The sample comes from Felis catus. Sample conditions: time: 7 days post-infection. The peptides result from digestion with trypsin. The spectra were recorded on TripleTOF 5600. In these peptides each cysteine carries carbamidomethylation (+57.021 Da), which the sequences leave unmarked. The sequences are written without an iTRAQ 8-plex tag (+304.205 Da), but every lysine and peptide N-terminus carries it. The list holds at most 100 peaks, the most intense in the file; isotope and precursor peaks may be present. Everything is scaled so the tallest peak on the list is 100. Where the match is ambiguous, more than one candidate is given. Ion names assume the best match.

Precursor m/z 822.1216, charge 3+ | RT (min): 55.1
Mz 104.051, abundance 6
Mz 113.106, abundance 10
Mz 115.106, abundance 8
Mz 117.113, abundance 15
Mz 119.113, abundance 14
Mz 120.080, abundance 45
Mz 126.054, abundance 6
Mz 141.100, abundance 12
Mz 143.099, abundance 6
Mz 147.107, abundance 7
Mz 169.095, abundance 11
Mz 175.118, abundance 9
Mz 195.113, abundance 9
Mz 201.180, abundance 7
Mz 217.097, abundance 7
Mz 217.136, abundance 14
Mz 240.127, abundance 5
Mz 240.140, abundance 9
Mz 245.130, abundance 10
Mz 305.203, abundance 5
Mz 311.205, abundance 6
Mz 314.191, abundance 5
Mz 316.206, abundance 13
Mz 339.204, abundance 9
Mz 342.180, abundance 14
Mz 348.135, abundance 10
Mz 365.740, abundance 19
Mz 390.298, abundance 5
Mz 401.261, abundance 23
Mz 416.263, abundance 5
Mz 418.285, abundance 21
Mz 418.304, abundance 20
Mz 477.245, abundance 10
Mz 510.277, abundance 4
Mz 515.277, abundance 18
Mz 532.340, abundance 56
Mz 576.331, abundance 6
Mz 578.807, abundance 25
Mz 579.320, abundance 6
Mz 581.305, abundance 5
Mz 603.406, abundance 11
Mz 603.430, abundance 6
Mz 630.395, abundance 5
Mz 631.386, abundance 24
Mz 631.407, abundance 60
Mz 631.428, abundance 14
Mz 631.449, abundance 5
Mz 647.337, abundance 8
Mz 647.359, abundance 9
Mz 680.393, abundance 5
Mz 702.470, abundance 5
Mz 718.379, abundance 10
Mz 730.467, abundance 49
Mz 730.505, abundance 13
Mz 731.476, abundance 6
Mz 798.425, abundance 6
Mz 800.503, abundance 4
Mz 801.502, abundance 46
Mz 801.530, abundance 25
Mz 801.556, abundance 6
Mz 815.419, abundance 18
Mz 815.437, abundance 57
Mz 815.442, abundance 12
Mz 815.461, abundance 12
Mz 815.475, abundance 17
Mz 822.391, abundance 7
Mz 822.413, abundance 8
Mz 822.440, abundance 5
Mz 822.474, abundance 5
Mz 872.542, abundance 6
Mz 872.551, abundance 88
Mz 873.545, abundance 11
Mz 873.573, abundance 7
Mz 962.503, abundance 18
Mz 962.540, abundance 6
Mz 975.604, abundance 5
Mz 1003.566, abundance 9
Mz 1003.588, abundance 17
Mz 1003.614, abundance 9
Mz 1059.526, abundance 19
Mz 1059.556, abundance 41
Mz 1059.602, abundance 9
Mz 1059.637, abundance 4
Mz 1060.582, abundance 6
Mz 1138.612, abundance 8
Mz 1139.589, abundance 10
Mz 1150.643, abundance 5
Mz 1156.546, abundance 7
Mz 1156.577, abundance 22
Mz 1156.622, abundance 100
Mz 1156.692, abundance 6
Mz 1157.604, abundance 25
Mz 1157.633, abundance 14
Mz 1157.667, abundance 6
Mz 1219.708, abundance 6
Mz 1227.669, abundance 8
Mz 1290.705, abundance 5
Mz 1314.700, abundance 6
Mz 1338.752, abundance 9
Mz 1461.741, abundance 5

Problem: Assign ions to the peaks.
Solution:
M immonium	104.051
tag reporter	113.106
tag reporter	115.106
tag reporter	117.113
tag reporter	119.113
y1	175.118
int PP	195.113
int PF	245.130
int PAAV	339.204
int PPF	342.180
a1	390.298
b1	418.304
y4	477.245
b2	532.340
y11(2+)	578.807
int PPFPAA	581.305
a3	603.406
b3	631.407
y6	647.337
y7	718.379
b4	730.467
b4 13C	731.476
y8-NH3	798.425
b5	801.502
y8	815.437
b6	872.551
y9	962.503
b7	1003.588
y10	1059.556
y11-H2O	1138.612
y11-NH3	1139.589
b8	1150.643
y11	1156.622
y11 13C	1157.633
y12	1227.669
b10-H2O	1290.705
y13	1314.700
y14	1461.741

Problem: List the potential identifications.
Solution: INVVAAMFSAPPFPAAVSSQR
Chance of being right: 0.90

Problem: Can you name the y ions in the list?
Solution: y1, y4, y6, y7, y8, y9, y10, y11, y12, y13 and y14.

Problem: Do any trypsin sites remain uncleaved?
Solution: No site was missed.